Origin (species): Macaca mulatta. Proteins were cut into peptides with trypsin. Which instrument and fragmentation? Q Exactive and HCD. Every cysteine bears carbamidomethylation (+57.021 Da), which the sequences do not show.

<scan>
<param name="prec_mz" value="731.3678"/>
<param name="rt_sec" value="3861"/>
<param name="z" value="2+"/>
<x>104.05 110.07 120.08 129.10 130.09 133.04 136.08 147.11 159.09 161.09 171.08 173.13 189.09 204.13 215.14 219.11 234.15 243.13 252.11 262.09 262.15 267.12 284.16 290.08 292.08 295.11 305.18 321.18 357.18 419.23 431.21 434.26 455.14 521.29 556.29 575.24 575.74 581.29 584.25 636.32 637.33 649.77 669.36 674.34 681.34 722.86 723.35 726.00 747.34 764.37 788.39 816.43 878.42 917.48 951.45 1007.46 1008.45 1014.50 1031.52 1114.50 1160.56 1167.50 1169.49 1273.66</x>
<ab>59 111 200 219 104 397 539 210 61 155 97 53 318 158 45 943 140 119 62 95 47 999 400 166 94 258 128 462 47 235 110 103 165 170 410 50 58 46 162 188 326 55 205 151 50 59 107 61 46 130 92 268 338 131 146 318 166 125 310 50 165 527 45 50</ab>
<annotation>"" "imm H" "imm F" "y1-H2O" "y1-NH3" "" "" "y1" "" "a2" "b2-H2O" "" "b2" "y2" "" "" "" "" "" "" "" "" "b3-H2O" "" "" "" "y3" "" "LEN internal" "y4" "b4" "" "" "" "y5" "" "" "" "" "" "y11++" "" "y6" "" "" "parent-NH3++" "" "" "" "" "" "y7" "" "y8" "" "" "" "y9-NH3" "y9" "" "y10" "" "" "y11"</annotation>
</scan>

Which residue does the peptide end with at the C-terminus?
It is lysine (K).

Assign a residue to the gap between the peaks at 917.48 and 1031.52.
The residue mass of asparagine (N) is 114.04, which matches the gap of 114.04.

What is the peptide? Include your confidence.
{"TSLENTFIHNTGK": "very strong, 99%"}
Likely co-fragmented peptide: YMCENQDSISSK [z=2] - y2 234.15, b2 295.11, y3 321.18, y4 434.26, b3 455.14, y5 521.29, y6 636.32, y7 764.37, y8 878.42, y9 1007.46, y10 1167.50